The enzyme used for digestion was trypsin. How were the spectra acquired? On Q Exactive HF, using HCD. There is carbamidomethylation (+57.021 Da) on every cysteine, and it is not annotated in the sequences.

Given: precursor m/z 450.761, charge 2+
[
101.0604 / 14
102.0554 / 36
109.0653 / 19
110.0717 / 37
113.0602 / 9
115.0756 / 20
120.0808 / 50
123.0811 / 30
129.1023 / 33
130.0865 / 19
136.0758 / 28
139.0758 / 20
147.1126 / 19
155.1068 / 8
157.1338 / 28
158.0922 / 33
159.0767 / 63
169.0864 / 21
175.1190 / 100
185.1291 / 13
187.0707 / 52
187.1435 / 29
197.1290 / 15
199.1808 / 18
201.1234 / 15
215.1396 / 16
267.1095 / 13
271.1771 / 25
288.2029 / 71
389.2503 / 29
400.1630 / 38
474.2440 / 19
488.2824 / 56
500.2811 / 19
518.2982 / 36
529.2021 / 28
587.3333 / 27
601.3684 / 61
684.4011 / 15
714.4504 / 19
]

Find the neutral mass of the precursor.
899.507 Da, the result of (m/z minus 1.00728) times 2.

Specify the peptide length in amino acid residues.
The peptide is 8 residues long.

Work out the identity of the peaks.
102.0554 (E immonium), 157.1338 (int. AL-CO), 158.0922 (y(1)-NH3), 159.0767 (a(2)), 175.1190 (y(1)), 185.1291 (int. AL), 187.0707 (b(2)), 271.1771 (y(2)-NH3), 288.2029 (y(2)), 488.2824 (y(4)), 601.3684 (y(5)), 714.4504 (y(6))

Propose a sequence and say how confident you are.
DALLAEIR
Reliability: almost certain, 99%

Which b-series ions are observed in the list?
b2.

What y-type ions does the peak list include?
y1, y2, y4, y5 and y6.